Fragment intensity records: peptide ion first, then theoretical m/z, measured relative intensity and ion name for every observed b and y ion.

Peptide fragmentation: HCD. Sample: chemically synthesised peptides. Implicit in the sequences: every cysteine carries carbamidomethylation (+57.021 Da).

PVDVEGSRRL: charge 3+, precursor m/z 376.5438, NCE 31
132.102  0.100 y1
197.128  0.070 b2
288.203  0.040 y2
294.682  0.290 y5^2
312.155  0.080 b3
359.204  0.050 y6^2
408.738  1.000 y7^2
411.224  0.050 b4
466.251  0.760 y8^2
515.786  0.940 y9^2
717.400  0.060 y6

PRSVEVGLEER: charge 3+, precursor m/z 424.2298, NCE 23
175.119  0.040 y1
220.634  0.040 b4^2
254.161  0.010 b2
273.648  0.130 y4^2
285.156  0.400 b5^2
302.158  0.140 y5^2
304.162  0.170 y2
334.690  0.220 b6^2
341.193  0.020 b3
351.693  0.160 y6^2
363.201  0.140 b7^2
419.743  0.040 b8^2
433.204  0.710 y3
440.262  0.100 b4
484.264  0.020 b9^2
546.288  0.260 y4
569.304  0.940 b5
603.310  1.000 y5
668.373  0.210 b6
702.378  0.150 y6
725.394  0.290 b7
838.478  0.020 b8

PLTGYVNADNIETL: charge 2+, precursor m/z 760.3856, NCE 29
132.102  0.280 y1
211.144  0.170 b2
233.150  1.000 y2
312.192  0.090 b3
362.192  0.050 y3
369.213  0.070 b4
532.277  0.270 b5
631.345  0.390 b6
745.388  0.130 b7
816.425  0.180 b8
931.452  0.290 b9
1045.495  0.520 b10
1158.579  0.340 b11
1287.622  0.280 b12

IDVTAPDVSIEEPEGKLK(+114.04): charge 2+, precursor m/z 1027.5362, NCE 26
229.118  0.050 b2
261.156  0.120 y1
328.187  0.080 b3
374.240  0.070 y2
429.234  0.110 b4
500.271  0.300 b5
502.335  0.020 y3
559.356  0.080 y4
597.324  0.020 b6
688.399  0.010 y5
712.351  0.040 b7
777.904  0.580 y13^2
785.452  0.480 y6
811.420  0.100 b8
813.423  0.200 y14^2
863.947  0.160 y15^2
897.462  0.010 b17^2
898.452  0.040 b9
913.481  0.140 y16^2
914.494  0.140 y7
970.994  0.040 y17^2
1011.536  0.020 b10
1043.537  0.220 y8
1140.578  0.030 b11
1156.621  0.140 y9
1243.653  0.340 y10
1269.621  0.070 b12
1342.721  0.080 y11
1554.801  1.000 y13
1625.838  0.090 y14
1726.886  0.040 y15
1793.917  0.030 b17

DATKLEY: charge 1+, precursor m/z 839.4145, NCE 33
182.081  0.040 y1
187.071  0.230 b2
288.119  0.340 b3
311.124  0.020 y2
416.214  0.260 b4
424.208  0.020 y3
529.298  1.000 b5
552.303  0.270 y4
653.350  0.100 y5
658.341  0.490 b6
724.388  0.030 y6

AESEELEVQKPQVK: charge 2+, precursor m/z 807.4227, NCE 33
147.113  0.130 y1
201.087  0.320 b2
246.181  0.120 y2
288.119  0.130 b3
374.240  0.030 y3
417.162  0.090 b4
471.293  1.000 y4
478.282  0.020 y8^2
534.824  0.060 y9^2
546.204  0.150 b5
599.388  0.320 y5
659.288  0.110 b6
663.867  0.050 y11^2
707.383  0.260 y12^2
727.446  0.270 y6
771.904  0.040 y13^2
788.331  0.110 b7
826.515  0.400 y7
887.399  0.070 b8
955.557  0.500 y8
1015.458  0.030 b9
1068.641  0.300 y9
1143.553  0.010 b10
1197.684  0.150 y10
1240.606  0.030 b11
1326.726  0.040 y11
1368.664  0.020 b12
1413.758  0.080 y12
1467.733  0.020 b13

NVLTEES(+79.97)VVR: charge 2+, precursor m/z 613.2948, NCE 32
175.119  0.250 y1
214.119  1.000 b2
274.187  0.120 y2
327.203  0.320 b3
373.256  0.100 y3
428.250  0.050 b4
540.254  0.050 y4
669.297  0.050 y5
798.339  0.100 y6
899.387  0.650 y7
1012.471  0.630 y8

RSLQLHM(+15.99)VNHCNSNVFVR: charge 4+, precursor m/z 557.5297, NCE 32
175.119  0.571 y1
243.145  0.071 b4^2
274.187  0.107 y2
357.224  0.179 b3
368.217  0.571 b6^2
411.549  0.179 b10^3
421.256  0.929 y3
441.734  0.322 b7^2
464.892  0.250 b11^3
485.283  0.571 b4
498.240  0.286 y8^2
502.907  0.214 b12^3
520.324  0.500 y4
531.917  0.322 b13^3
543.917  0.071 y13^3
548.290  0.643 b9^2
566.769  0.214 y9^2
569.932  0.179 b14^3
598.367  0.893 b5
616.819  0.393 b10^2
623.791  0.179 y10^2
624.298  0.071 y15^3
634.367  0.571 y5
673.325  0.250 y11^2
721.399  0.857 y6
735.426  0.071 b6
746.843  0.250 y12^2
815.372  0.107 y13^2
835.442  1.000 y7
854.394  0.179 b14^2
995.473  0.357 y8

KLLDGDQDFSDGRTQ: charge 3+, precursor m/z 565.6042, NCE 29
147.076  0.120 y1
242.186  0.040 b2
248.124  0.030 y2
288.640  0.020 y5^2
321.676  0.010 b6^2
332.156  0.060 y6^2
355.270  0.120 b3
385.706  0.010 b7^2
404.225  0.020 y3
405.691  0.050 y7^2
443.219  0.070 b8^2
461.247  0.420 y4
470.297  0.120 b4
527.319  0.020 b5
560.269  0.060 b10^2
576.274  0.540 y5
642.346  0.150 b6
646.294  0.030 b12^2
663.306  1.000 y6
724.344  0.020 b13^2
770.404  0.080 b7
774.868  0.020 b14^2
783.855  0.010 y14^2
810.374  0.160 y7
885.431  0.620 b8
925.401  0.060 y8
1032.500  0.060 b9

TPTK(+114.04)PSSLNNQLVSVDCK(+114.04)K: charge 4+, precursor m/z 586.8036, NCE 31
147.113  0.070 y1
199.108  0.120 b2
271.650  0.020 b4^2
275.144  0.010 y3^2
300.155  0.030 b3
332.658  0.030 y4^2
363.693  0.020 b6^2
382.192  0.060 y5^2
389.251  0.110 y2
407.209  0.020 b7^2
425.708  0.060 y6^2
463.751  0.030 b8^2
475.242  0.050 y7^2
520.772  0.070 b9^2
542.293  0.160 b4
549.281  0.240 y3
569.289  0.160 y14^3
577.794  0.200 b10^2
595.814  0.020 y9^2
641.823  0.420 b11^2
652.835  0.040 y10^2
664.308  0.620 y4
698.365  0.170 b12^2
709.856  0.040 y11^2
726.378  0.040 b6
747.899  0.020 b13^2
748.386  0.020 y18^3
763.377  0.200 y5
766.398  0.080 y12^2
813.410  0.060 b7
850.409  1.000 y6
901.957  0.030 y15^2
926.494  0.070 b8
949.477  0.300 y7
1040.537  0.050 b9
1062.561  0.060 y8

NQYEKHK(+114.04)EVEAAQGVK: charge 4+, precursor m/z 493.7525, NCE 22
147.113  0.140 y1
216.134  0.130 y4^2
243.109  0.270 b2
246.181  0.020 y2
251.653  0.180 y5^2
287.171  0.170 y6^2
303.203  0.580 y3
391.188  0.030 b8^3
400.688  0.020 b6^2
401.227  0.020 y8^2
406.172  0.020 b3
424.211  0.160 b9^3
431.261  0.780 y4
437.233  0.020 y11^3
465.748  0.060 y9^2
467.225  0.640 b10^3
479.932  0.060 y12^3
490.904  0.530 b11^3
502.298  0.650 y5
514.583  0.530 b12^3
522.946  0.030 y13^3
535.215  0.040 b4
557.269  0.170 b13^3
573.336  0.820 y6
576.276  0.060 b14^3
577.300  1.000 y14^3
586.278  0.060 b8^2
609.299  0.040 b15^3
619.987  0.350 y15^3
635.812  0.150 b9^2
655.347  0.020 y11^2
700.334  0.270 b10^2
702.378  0.210 y7
735.852  0.380 b11^2
771.371  0.300 b12^2
863.911  0.050 b14^2

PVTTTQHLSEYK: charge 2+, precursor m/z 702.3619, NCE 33
147.113  0.490 y1
197.128  0.920 b2
298.176  0.350 b3
310.176  0.610 y2
383.198  0.030 b7^2
399.224  0.070 b4
439.219  0.070 y3
483.256  0.030 b9^2
503.254  0.090 y8^2
526.251  0.390 y4
547.777  0.060 b10^2
553.777  0.070 y9^2
604.301  0.430 y10^2
628.330  0.060 b6
639.335  0.290 y5
653.836  0.120 y11^2
765.389  0.140 b7
776.394  0.390 y6
878.473  0.060 b8
904.452  0.160 y7
965.505  0.050 b9
1005.500  0.300 y8
1094.548  0.110 b10
1106.548  0.330 y9
1207.595  1.000 y10
1257.611  0.060 b11
1306.664  0.170 y11

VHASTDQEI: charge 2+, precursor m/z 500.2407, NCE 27
132.102  0.870 y1
237.135  0.260 b2
261.145  0.110 y2
306.143  0.140 b6^2
308.172  0.220 b3
370.172  0.140 b7^2
389.203  0.020 y3
395.204  0.120 b4
434.693  0.110 b8^2
450.707  0.030 y8^2
496.251  0.150 b5
611.278  0.850 b6
739.337  1.000 b7
868.380  0.970 b8

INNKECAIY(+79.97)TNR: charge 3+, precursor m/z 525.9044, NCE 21
228.134  0.110 b2
289.162  0.010 y2
317.123  0.010 y4^2
342.177  0.020 b3
373.665  0.150 y5^2
380.176  0.030 b6^2
390.210  0.070 y3
409.184  0.060 y6^2
415.695  0.100 b7^2
472.237  0.060 b8^2
489.199  0.050 y7^2
553.720  0.010 y8^2
593.752  0.020 b9^2
599.315  0.010 b5
617.768  0.090 y9^2
633.239  0.340 y4
674.789  0.740 y10^2
731.811  1.000 y11^2
746.323  0.110 y5
759.345  0.030 b6
817.360  0.030 y6
830.383  0.140 b7